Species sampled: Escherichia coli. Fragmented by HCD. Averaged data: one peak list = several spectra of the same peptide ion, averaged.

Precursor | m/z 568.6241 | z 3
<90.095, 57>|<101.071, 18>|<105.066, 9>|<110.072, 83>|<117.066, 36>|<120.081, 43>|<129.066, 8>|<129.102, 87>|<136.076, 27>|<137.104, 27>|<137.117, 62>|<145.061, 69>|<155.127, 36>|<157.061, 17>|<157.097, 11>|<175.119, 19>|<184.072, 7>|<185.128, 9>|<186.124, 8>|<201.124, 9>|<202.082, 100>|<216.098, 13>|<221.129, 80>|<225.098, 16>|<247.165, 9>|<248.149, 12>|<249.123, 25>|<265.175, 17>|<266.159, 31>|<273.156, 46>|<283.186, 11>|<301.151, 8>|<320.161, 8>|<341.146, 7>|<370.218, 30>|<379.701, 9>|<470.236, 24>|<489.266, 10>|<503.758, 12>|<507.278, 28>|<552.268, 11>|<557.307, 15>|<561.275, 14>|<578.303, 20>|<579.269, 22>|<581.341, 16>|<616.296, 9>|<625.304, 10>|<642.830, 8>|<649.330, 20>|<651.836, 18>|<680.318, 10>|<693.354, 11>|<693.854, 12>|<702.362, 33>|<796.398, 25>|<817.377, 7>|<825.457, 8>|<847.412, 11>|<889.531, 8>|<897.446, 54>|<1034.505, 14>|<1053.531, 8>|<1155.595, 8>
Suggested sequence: SGGVTFAAR[Label:13C(6)15N(4)]PQDHSQK[Label:13C(6)15N(2)]
Estimated probability: 99%
Calculated mass: 1702.8506 Da; Explained intensity: 67%; Bonds covered: 10 of 15; Residues whose order the peaks leave open: S1-G2, A7-R9, P10-D12
Fragment ions: 202.08 -> b3 | 129.10 -> internal-GV-CO | 110.07 -> imm H | 221.13 -> internal-TF-CO | 145.06 -> b2 | 137.12 -> y1-H2O | 273.16 -> a4 | 120.08 -> imm F | 155.13 -> y1 | 117.07 -> a2 | 702.36 -> y12^2+ | 266.16 -> y2-NH3 | 370.22 -> y3 | 507.28 -> y4 | 249.12 -> internal-TF | 578.30 -> y10^2+ | 101.07 -> imm Q | 651.84 -> y11^2+ | 265.18 -> y2-H2O | 225.10 -> internal-HS | 216.10 -> internal-SQ | 693.85 -> y12-NH3^2+ | 847.41 -> y7 | 157.10 -> internal-GV | 693.35 -> y12-H2O^2+ | 283.19 -> y2 | 489.27 -> y4-H2O | 201.12 -> internal-VT | 1155.60 -> y10 | 301.15 -> b4 | 642.83 -> y11-H2O^2+ | 320.16 -> internal-TFA | 341.15 -> internal-PQD | 184.07 -> b3-H2O